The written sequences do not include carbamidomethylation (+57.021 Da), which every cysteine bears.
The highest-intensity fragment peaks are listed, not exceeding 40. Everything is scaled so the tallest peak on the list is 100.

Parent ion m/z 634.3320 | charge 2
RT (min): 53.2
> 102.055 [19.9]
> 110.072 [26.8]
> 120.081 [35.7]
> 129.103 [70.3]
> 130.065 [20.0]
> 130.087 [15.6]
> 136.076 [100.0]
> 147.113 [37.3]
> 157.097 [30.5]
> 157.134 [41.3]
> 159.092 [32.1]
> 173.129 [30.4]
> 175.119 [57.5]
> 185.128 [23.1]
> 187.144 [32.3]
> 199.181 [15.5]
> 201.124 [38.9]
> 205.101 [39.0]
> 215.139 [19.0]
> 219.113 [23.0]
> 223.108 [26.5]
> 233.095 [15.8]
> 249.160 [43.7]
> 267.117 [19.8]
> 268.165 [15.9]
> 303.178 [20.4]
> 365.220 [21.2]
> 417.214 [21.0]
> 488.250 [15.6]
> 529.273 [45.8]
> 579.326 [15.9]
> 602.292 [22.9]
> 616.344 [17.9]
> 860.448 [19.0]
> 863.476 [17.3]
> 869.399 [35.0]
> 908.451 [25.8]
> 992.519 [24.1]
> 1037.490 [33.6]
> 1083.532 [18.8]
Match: AITLFQSDTGSK (90%)
Elemental formula: C55H90N14O20
Theoretical neutral mass: 1266.6456 Da
Explained intensity: 25%
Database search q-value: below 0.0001
Observed mass: 1266.649 Da
Residues the ladder does not order: A1-I2, T3-L4, F5-S11
Annotation: 120.08 [immonium F], 129.10 [y1-18], 130.09 [y1-17], 147.11 [y1], 157.13 [a2], 185.13 [b2], 268.17 [b3-18], 869.40 [y8], 1083.53 [y10]

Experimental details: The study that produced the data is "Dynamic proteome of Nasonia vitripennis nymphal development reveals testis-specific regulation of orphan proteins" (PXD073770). The sample comes from Nasonia vitripennis. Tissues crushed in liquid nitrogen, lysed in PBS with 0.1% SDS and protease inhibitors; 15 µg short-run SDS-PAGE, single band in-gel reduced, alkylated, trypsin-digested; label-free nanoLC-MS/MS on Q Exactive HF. Digestion protease: trypsin. MS instrument: Q Exactive HF.